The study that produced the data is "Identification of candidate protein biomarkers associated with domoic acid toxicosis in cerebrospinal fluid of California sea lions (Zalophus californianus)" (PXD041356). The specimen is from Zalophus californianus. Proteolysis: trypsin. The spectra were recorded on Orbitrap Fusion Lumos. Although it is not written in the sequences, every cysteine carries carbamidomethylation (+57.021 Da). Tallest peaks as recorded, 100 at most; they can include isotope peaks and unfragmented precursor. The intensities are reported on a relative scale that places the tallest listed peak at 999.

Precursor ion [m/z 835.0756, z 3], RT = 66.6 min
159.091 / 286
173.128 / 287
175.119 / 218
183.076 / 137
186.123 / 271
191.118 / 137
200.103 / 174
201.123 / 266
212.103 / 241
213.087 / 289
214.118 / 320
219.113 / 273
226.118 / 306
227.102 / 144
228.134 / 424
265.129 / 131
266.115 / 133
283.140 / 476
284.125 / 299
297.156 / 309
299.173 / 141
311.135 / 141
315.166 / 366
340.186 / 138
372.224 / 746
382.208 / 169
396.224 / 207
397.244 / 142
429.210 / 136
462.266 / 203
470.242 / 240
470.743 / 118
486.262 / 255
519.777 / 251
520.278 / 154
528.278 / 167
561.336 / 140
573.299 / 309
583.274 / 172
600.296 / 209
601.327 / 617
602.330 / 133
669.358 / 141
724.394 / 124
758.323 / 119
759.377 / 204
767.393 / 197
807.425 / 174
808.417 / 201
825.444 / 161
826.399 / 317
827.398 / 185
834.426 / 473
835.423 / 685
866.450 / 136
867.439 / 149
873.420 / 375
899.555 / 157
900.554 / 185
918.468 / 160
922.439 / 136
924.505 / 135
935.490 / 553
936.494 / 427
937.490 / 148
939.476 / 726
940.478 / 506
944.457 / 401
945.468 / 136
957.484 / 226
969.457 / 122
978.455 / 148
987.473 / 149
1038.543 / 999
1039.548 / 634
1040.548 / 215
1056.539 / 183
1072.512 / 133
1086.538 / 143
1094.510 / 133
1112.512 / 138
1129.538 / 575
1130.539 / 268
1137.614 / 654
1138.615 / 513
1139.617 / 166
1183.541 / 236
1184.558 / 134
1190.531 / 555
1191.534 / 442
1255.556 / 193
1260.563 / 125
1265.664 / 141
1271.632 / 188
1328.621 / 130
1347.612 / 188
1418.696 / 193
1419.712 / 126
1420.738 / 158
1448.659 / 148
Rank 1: VNTVNPTVVMTSMGQANWSNPQK
Probability: 99%
Could also be: nothing close
Molecular formula: C106H171N31O35S2
Monoisotopic mass: 2502.1995 Da
Error: +2.2 ppm
Cleavages seen: 15 of 22
From protein: L-xylulose reductase (DCXR, A0A6J2FQ35)
Position in protein: 174-196
Residues the ladder does not order: V1-N2, V4-N5, P6-V8, S12-M13, P21-K23
Fragment ions: 159.091 immonium W, 186.123 a2, 214.118 b2, 297.156 b3-H2O, 315.166 b3, 372.224 y3, 396.224 b4-H2O, 397.244 int. PTVV, 429.210 int. NTVN, 486.262 y4, 528.278 b5, 573.299 y5, 759.377 y6, 808.417 b8-NH3, 825.444 b8, 873.420 y7, 924.505 b9, 944.457 y8, 945.468 y8 isotope, 1072.512 y9, 1112.512 y10-NH3, 1129.538 y10, 1130.539 y10 isotope, 1347.612 y12, 1448.659 y13
Another precursor seems to contribute: KVNAEGSVDSVFSQVCTHLDALK (3+, m/z 835.42): 957.484 y8, 987.473 b10, 1086.538 b11, 1271.632 y11